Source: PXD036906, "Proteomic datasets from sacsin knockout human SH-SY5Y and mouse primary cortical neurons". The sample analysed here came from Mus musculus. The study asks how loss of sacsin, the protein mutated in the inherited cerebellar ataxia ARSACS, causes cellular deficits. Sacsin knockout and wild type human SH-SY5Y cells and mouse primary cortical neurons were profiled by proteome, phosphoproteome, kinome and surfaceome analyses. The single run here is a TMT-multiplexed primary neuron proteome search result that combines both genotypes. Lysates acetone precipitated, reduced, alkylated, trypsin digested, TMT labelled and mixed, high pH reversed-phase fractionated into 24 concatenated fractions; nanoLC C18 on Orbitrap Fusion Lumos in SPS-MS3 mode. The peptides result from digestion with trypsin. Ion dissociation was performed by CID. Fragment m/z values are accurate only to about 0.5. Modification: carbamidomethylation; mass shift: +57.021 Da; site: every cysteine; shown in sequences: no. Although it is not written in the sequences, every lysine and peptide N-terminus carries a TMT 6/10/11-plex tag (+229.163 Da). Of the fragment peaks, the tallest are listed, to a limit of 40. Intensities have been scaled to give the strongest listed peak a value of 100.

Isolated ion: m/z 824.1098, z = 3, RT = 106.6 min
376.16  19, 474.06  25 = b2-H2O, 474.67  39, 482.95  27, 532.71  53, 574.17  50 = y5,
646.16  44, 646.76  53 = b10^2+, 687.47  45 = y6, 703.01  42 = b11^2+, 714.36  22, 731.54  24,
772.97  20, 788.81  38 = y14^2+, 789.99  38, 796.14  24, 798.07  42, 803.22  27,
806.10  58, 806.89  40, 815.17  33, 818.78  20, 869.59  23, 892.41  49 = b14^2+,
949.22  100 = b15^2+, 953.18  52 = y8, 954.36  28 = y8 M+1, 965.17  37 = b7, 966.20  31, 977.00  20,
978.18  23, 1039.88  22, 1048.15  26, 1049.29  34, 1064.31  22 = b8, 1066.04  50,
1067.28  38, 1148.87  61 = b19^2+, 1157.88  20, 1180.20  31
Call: FDVN[Deamidated]TSAVQVLIEHIGNLDR
How sure: 0.75
Other candidates: nothing close
Precursor neutral mass: 2469.308 Da